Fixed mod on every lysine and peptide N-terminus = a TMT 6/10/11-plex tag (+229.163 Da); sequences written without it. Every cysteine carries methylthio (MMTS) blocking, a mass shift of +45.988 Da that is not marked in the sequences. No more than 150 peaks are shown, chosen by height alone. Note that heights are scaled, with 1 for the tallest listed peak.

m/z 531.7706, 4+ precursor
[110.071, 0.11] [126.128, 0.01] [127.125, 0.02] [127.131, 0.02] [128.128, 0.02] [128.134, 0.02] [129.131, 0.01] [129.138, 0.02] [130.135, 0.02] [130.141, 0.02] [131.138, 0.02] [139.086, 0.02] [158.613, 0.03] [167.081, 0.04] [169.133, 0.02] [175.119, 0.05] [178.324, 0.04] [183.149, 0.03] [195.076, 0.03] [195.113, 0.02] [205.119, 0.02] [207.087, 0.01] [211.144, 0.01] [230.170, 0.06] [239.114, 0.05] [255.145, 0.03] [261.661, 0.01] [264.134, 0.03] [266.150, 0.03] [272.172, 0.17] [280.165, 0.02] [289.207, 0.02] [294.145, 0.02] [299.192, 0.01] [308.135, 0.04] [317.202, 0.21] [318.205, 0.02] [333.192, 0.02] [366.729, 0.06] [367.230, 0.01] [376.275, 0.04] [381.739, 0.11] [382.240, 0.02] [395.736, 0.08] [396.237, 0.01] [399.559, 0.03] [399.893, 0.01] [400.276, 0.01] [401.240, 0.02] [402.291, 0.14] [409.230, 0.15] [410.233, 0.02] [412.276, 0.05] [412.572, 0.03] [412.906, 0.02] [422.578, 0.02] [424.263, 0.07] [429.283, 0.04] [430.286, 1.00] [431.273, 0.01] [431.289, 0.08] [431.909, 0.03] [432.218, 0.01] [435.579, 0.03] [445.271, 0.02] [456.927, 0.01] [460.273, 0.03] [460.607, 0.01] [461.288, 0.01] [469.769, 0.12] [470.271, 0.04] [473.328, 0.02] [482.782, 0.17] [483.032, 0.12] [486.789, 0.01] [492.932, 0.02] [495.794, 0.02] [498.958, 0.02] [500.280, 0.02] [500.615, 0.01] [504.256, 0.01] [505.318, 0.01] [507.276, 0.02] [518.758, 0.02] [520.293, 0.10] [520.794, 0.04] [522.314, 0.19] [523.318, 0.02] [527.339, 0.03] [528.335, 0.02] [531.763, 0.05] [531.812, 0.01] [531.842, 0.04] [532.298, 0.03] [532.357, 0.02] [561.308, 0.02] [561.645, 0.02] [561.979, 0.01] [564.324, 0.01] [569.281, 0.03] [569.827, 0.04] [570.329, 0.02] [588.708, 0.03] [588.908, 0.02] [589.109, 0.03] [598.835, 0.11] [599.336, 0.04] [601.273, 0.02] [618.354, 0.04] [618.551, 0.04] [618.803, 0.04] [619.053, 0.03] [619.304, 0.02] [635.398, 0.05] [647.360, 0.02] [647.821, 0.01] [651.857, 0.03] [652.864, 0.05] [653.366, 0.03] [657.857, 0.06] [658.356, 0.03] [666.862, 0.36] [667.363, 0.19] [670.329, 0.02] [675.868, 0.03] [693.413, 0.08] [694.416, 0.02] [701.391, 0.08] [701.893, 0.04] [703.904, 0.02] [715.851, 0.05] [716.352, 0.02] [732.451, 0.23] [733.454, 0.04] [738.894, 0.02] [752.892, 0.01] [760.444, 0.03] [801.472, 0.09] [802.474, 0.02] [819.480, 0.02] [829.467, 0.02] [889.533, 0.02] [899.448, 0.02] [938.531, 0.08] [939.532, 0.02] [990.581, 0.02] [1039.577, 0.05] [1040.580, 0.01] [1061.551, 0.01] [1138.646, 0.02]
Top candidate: SLPPS[Phospho]PVTHS[Phospho]PLLHPR 99%
Molecular formula: C87[13C]4H149N24[15N]O29P2 | Monoisotopic mass: 2123.0533 Da | Error: +0.0 ppm | Matched intensity: 56% | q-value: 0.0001 | Protein: Obscurin (Obscn, A2AAJ9) | Residues: 7756-7771 | Protein's organism: Mus musculus | Observed mass: 2123.053 Da
Marked peaks: 175.119 = y1, 272.172 = y2, 409.230 = y3, 205.119 = y3²⁺, 522.314 = y4, 261.661 = y4²⁺, 635.398 = y5, 732.451 = y6, 366.729 = y6²⁺, 899.448 = y7, 518.758 = y8²⁺, 569.281 = y9²⁺, 317.202 = b1, 430.286 = b2, 527.339 = b3, 255.145 = y2-NH3, 801.472 = y7-H3PO4, 401.240 = y7-H3PO4²⁺, 938.531 = y8-H3PO4, 469.769 = y8-H3PO4²⁺, 1039.577 = y9-H3PO4, 520.293 = y9-H3PO4²⁺, 1138.646 = y10-H3PO4, 569.827 = y10-H3PO4²⁺, 618.354 = y11-H3PO4²⁺, 412.276 = b2-H2O, 693.413 = b5-H3PO4, 889.533 = b7-H3PO4, 990.581 = b8-H3PO4, 564.324 = b9-H3PO4²⁺, 647.821 = b10-H3PO4²⁺, 752.892 = b12-H3PO4²⁺, 289.207 = a1, 402.291 = a2, 507.276 = p-H3PO4⁴⁺, 183.149 = LP-CO internal, 195.113 = PP internal, 211.144 = LP internal, 239.114 = TH internal, 461.288 = PLLH internal, 110.071 = H immonium, 230.170 = whole tag, 126.128 = tag reporter, 127.125 = tag reporter, 127.131 = tag reporter, 128.128 = tag reporter, 128.134 = tag reporter, 129.131 = tag reporter, 129.138 = tag reporter, 130.135 = tag reporter, 130.141 = tag reporter, 131.138 = tag reporter, 318.205 = b1 13C, 367.230 = y6²⁺ 13C, 410.233 = y3 13C, 431.289 = b2 13C, 470.271 = y8-H3PO4²⁺ 13C, 520.794 = y9-H3PO4²⁺ 13C, 523.318 = y4 13C, 570.329 = y10-H3PO4²⁺ 13C, 694.416 = b5-H3PO4 13C, 733.454 = y6 13C, 802.474 = y7-H3PO4 13C, 939.532 = y8-H3PO4 13C, 1040.580 = y9-H3PO4 13C

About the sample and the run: Sample from Mus musculus. For digestion, trypsin was used. The mass spectrometer was Orbitrap Fusion Lumos.